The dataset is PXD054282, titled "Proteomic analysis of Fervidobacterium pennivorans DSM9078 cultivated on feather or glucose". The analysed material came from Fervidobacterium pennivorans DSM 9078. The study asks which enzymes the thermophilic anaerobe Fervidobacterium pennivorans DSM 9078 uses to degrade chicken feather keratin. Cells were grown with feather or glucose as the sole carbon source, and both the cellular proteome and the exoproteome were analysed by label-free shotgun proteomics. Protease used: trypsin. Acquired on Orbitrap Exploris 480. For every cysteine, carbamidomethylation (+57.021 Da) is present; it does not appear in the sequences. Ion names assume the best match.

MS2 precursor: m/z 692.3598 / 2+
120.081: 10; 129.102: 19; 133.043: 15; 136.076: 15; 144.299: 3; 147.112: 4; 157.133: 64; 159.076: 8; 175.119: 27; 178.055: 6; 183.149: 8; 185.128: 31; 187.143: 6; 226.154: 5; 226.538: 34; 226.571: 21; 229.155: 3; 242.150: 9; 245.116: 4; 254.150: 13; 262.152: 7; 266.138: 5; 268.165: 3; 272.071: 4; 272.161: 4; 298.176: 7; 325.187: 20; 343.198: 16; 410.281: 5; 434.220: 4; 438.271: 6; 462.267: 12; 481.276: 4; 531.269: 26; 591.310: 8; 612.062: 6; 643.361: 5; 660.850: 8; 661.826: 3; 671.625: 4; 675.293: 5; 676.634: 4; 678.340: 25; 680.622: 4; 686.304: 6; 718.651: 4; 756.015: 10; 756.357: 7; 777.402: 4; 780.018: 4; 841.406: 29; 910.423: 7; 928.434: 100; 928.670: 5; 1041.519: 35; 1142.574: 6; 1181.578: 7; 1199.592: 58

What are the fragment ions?
136.076: immonium Y, 157.133: a2, 159.076: internal GT, 175.119: y1, 185.128: b2, 242.150: b3, 254.150: internal IGT-H2O, 262.152: y2, 272.161: internal IGT, 325.187: b4-H2O, 343.198: b4, 438.271: b5-H2O, 462.267: y4, 591.310: y5, 678.340: y6, 841.406: y7, 910.423: y8-H2O, 928.434: y8, 1041.519: y9, 1142.574: y10, 1181.578: y11-H2O, 1199.592: y11

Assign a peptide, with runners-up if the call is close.
AIGTISYSESISR
Reliability: 0.99

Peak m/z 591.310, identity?
m/z 591.310 = y5; the last 5 residues (ESISR), charge 1+.